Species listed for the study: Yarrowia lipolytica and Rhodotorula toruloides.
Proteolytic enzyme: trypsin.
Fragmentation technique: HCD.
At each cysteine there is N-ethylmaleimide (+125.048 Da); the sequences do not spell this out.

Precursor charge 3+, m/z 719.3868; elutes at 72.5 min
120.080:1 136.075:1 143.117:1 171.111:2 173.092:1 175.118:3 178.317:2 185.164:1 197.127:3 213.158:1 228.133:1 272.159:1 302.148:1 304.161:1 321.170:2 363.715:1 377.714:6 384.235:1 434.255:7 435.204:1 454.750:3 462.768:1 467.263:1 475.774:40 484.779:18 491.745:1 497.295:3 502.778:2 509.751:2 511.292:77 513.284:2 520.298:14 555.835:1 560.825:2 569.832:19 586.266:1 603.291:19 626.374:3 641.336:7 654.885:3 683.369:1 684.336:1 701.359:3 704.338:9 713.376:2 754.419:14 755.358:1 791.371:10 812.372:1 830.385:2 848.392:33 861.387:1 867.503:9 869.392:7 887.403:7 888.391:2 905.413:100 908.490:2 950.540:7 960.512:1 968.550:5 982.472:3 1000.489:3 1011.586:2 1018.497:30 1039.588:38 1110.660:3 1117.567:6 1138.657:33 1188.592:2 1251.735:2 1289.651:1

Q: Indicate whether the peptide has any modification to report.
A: Nope.

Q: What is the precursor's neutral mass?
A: Computed: 2155.139 Da. Method: (m/z − 1.00728) × 3.

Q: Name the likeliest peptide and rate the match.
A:
  RVQEQILTAVLGGSTPAMER 0.99

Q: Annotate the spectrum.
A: 175.118 [y1] | 304.161 [y2] | 435.204 [y3] | 603.291 [y5] | 302.148 [y5^2] | 704.338 [y6] | 791.371 [y7] | 848.392 [y8] | 905.413 [y9] | 1018.497 [y10] | 509.751 [y10^2] | 1117.567 [y11] | 1188.592 [y12] | 1289.651 [y13] | 384.235 [b3] | 641.336 [b5] | 321.170 [b5^2] | 754.419 [b6] | 377.714 [b6^2] | 867.503 [b7] | 434.255 [b7^2] | 968.550 [b8] | 484.779 [b8^2] | 1039.588 [b9] | 520.298 [b9^2] | 1138.657 [b10] | 569.832 [b10^2] | 1251.735 [b11] | 626.374 [b11^2] | 654.885 [b12^2] | 586.266 [y5-17] | 830.385 [y8-18] | 887.403 [y9-18] | 888.391 [y9-17] | 1000.489 [y10-18] | 120.080 [b2-17^2] | 950.540 [b8-18] | 475.774 [b8-18^2] | 511.292 [b9-18^2] | 560.825 [b10-18^2] | 1110.660 [a10] | 713.376 [precursor-18^3] | 143.117 [internal AV-28] | 171.111 [internal AV] | 173.092 [internal TA] | 185.164 [internal VL-28] | 213.158 [internal VL] | 228.133 [internal VQ] | 272.159 [internal TAV]